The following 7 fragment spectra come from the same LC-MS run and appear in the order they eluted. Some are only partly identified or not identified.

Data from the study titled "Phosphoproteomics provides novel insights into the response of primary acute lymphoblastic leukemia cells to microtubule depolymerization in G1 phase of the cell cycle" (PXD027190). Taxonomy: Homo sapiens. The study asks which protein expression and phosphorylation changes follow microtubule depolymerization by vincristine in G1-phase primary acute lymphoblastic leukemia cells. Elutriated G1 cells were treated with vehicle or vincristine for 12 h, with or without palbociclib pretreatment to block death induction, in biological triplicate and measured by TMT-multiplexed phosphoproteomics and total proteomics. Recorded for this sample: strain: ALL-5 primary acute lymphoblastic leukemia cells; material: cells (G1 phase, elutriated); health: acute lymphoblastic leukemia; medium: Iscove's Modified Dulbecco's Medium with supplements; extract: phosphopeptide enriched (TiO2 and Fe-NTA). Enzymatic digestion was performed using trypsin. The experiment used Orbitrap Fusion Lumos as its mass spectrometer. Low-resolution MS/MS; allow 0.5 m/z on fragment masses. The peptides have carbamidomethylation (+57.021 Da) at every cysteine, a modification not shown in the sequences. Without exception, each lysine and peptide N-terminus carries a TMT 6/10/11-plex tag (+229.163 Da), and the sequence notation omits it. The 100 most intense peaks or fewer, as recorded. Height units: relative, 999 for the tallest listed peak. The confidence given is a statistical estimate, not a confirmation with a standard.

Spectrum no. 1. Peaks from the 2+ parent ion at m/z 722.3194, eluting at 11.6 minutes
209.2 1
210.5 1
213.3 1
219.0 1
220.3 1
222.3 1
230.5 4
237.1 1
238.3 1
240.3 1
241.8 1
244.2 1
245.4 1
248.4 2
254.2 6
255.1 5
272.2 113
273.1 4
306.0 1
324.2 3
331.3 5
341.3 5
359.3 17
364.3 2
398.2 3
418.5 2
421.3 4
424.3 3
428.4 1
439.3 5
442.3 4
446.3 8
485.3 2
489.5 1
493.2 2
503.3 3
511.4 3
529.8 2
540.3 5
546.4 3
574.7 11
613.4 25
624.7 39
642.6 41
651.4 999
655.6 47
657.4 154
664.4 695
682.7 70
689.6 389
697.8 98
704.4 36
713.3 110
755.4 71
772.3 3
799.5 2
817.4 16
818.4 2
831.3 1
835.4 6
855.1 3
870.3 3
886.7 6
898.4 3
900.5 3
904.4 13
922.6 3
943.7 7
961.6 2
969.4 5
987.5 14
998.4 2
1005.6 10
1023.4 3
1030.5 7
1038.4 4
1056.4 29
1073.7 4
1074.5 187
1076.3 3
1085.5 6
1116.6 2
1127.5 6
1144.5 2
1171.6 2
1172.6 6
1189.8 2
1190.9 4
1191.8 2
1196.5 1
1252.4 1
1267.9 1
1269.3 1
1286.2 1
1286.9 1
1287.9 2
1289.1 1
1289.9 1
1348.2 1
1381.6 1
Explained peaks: y2 272.2, y7 755.4, b5 689.6, y7-98 657.4, y10-98 900.5, b10-98 1074.5, b11-98 1171.6, parent-18^2+ 713.3
Possible identities:
  ESGADGASTS(ph)PR (very likely)

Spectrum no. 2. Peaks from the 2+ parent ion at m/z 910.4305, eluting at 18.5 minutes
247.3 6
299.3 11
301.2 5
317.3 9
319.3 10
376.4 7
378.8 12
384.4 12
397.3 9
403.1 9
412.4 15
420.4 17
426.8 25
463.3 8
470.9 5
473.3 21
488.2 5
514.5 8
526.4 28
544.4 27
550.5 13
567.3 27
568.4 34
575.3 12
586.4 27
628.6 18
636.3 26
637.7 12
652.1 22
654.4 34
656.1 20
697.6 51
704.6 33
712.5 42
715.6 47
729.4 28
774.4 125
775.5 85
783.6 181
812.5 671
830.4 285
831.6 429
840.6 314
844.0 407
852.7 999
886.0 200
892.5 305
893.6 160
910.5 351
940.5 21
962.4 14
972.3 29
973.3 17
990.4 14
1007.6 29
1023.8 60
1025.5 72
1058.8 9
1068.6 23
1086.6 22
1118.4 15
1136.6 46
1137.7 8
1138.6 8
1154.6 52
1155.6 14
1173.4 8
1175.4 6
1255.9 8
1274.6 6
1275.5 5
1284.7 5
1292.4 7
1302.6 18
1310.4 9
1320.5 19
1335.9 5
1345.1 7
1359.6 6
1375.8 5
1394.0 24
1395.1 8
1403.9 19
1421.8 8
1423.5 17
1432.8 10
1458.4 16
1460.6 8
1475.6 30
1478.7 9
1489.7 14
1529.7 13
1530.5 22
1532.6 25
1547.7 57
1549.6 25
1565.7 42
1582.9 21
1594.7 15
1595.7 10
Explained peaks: y5 567.3, b3 586.4, b4 715.6, b5 830.4, b7 1086.6, y6-98 636.3, y8-98 892.5, y8-18 972.3, y9-98 1007.6, y10-98 1136.6, b3-18 568.4, b4-18 697.6, b5-18 812.5, b6-18 940.5, b7-18 1068.6, b9-98^2+ 652.1, b12-98 1547.7, b12-98^2+ 774.4, y8-98 isotope 893.6, y8-18 isotope 973.3, y10-98 isotope 1137.7
Possible identities:
  SLREDQQS(ph)FTGSR (likely)
  S(ph)LREDQQSFTGSR (long shot)
Positional isomers that this scan does not fully resolve.

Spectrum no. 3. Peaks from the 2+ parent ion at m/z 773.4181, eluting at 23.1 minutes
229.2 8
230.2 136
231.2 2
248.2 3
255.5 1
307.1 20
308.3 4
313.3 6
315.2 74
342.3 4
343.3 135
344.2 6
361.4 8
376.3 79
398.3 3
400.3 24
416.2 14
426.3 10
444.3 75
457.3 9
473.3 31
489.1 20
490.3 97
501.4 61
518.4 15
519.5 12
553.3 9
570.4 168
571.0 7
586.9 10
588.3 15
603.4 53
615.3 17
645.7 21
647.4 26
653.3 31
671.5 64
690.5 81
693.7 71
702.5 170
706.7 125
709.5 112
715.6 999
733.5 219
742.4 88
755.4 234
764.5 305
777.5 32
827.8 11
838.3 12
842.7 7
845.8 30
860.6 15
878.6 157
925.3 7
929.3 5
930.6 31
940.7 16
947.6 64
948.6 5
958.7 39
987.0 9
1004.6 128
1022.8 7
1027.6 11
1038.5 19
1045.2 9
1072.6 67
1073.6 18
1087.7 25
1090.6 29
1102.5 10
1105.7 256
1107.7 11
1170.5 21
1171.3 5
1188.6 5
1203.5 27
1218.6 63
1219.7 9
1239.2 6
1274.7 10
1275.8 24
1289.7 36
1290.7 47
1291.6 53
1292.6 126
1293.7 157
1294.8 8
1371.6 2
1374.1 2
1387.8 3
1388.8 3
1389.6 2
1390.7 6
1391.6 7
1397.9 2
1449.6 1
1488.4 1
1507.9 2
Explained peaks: y1 376.3, y2 490.3, y3 603.4, y4 690.5, y5 777.5, y6 878.6, y9 1203.5, b1 343.3, b2 444.3, b3 501.4, b9 1170.5, y7-98 947.6, y8-98 1004.6, y9-98 1105.7, b4-98 570.4, b5-98 671.5, b8-98 958.7, b9-98 1072.6, a1 315.2, parent-18^2+ 764.5, y7-98 isotope 948.6, b9-98 isotope 1073.6, b9 isotope 1171.3
Possible identities:
  LTGS(ph)TSSLNK (likely)
  LTGST(ph)SSLNK (long shot)
  LTGSTS(ph)SLNK (long shot)
Positional isomers that this scan does not fully resolve.

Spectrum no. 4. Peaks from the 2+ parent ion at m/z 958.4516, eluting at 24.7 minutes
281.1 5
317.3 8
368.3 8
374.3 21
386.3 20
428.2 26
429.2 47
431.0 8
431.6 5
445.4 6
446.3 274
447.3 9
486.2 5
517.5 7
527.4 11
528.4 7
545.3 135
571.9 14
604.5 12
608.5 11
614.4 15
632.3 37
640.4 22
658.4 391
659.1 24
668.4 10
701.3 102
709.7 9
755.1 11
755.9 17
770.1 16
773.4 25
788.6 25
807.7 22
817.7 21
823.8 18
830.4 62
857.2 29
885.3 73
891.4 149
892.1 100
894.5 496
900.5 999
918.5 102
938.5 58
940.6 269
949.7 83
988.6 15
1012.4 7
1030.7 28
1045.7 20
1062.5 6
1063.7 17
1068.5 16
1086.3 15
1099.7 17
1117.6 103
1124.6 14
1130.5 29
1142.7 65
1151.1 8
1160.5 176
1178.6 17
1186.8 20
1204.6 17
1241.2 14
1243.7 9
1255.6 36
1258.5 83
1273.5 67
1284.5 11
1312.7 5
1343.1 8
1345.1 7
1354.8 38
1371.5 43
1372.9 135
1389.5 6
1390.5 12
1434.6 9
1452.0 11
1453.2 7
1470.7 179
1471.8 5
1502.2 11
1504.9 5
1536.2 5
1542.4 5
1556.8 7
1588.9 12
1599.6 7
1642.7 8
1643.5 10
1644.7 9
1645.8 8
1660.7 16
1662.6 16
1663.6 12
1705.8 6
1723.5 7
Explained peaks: y4 446.3, y6 658.4, y7 773.4, y8 830.4, y10 1030.7, y11 1117.6, b2 374.3, b5 632.3, b11 1258.5, b12 1371.5, b13 1470.7, y4-18 428.2, y4-17 429.2, y6-18 640.4, b6-98 701.3, b7-98 788.6, b10-98 1045.7, b11-98 1160.5, b15-98 1556.8, y5 or b4 545.3, parent-18^2+ 949.7, y4 isotope 447.3, b13 isotope 1471.8
Possible identities:
  SGGNSS(ph)SSLGDIVPSSR (toss-up)
  S(ph)GGNSSSSLGDIVPSSR (long shot)
  SGGNSSS(ph)SLGDIVPSSR (long shot)
Positional isomers that this scan does not fully resolve.

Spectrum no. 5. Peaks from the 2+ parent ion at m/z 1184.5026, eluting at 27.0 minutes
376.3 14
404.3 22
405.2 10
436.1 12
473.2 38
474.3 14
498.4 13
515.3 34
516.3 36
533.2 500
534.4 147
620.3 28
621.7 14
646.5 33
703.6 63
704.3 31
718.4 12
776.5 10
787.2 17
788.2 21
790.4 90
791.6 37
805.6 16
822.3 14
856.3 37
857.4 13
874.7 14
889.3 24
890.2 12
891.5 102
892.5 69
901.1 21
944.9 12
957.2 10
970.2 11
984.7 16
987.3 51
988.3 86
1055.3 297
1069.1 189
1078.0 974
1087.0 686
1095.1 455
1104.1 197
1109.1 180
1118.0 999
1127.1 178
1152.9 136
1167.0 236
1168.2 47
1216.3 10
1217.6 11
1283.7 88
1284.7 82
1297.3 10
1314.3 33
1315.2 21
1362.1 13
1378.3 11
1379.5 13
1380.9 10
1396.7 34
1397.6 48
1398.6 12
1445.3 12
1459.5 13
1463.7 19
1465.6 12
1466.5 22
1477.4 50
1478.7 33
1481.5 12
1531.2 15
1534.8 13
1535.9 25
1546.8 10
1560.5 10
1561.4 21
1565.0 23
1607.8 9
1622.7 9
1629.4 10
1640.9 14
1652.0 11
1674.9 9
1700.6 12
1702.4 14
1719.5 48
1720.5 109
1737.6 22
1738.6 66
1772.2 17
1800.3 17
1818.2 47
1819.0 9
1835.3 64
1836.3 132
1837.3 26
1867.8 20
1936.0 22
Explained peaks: y5 533.2, y6 646.5, y8 790.4, y9 891.5, y13 1283.7, y14 1396.7, b2 404.3, b11 1477.4, y5-18 515.3, y5-17 516.3, b3-98 473.2, b4-98 620.3, b5-17 788.2, b7-98 987.3, b3-98 isotope 474.3, y5 isotope 534.4, y8 isotope 791.6, y9 isotope 892.5, y13 isotope 1284.7
Possible identities:
  SSS(ph)M(ox)SS(ph)LTGAYTSGIPSSSR (toss-up)
  SSS(ph)M(ox)S(ph)SLTGAYTSGIPSSSR (long shot)
  SS(ph)SM(ox)SS(ph)LTGAYTSGIPSSSR (long shot)
  S(ph)SSM(ox)SS(ph)LTGAYTSGIPSSSR (long shot)
Positional isomers that this scan does not fully resolve.

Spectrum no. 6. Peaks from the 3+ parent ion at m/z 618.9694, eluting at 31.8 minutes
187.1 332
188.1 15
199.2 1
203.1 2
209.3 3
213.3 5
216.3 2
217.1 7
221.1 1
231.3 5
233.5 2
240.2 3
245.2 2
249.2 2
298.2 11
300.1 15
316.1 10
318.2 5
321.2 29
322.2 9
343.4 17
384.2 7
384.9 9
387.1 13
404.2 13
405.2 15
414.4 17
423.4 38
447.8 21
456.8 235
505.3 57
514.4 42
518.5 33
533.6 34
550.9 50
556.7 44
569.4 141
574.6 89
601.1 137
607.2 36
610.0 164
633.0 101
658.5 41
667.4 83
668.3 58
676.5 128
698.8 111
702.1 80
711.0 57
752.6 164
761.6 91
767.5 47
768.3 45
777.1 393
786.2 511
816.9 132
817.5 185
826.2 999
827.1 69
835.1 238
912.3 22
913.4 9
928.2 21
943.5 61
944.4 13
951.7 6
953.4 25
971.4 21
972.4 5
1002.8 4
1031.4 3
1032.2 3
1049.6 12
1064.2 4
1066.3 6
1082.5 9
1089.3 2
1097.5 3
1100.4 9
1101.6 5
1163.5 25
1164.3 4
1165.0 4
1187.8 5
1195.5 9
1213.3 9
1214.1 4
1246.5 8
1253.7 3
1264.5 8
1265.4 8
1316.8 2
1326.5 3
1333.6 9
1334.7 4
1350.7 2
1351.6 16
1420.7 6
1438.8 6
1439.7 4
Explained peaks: y2 187.1, b3 569.4, b4 698.8, b9^2+ 633.0, b10^2+ 676.5, b13^2+ 835.1, b5-98 767.5, b8-98^2+ 533.6, b10-18^2+ 667.4, b11-18^2+ 711.0, b12-18^2+ 761.6, b13-98^2+ 786.2, b13-18^2+ 826.2
Possible identities:
  LIIES(ph)PSNTSSTEPA (likely)
  LIIESPS(ph)NTSSTEPA (long shot)
Positional isomers that this scan does not fully resolve.

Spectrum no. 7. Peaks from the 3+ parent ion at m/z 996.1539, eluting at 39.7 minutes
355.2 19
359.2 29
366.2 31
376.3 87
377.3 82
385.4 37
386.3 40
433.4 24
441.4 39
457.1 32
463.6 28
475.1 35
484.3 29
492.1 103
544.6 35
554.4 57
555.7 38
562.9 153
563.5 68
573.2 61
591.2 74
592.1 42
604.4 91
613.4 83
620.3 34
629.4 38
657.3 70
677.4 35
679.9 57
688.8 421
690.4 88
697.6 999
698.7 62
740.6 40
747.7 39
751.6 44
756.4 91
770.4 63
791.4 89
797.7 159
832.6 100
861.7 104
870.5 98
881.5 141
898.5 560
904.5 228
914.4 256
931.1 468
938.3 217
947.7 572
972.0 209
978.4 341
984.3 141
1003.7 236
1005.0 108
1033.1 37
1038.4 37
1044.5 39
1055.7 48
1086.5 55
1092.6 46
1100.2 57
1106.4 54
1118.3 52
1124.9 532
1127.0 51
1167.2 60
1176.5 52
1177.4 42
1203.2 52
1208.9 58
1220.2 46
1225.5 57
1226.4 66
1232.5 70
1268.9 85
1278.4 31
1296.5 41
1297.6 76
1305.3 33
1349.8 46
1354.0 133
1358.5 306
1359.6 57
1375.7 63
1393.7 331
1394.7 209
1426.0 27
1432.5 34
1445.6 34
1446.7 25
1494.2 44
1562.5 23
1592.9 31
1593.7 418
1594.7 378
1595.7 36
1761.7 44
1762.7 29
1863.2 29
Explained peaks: y5 756.4, y7 914.4, y9^2+ 562.9, y10 1225.5, y10^2+ 613.4, y11 1296.5, y12 1393.7, y12^2+ 697.6, b1 359.2, b5 791.4, b6 904.5, b7 1003.7, b10^2+ 690.4, b12 1593.7, b12^2+ 797.7, b14 1761.7, b14^2+ 881.5, b22^2+ 1358.5, y12 isotope 1394.7, b12 isotope 1594.7, b14 isotope 1762.7
Possible identities:
  EFGDLLVDNM(ox)DVPATPLSAY(ph)QIPR (very likely)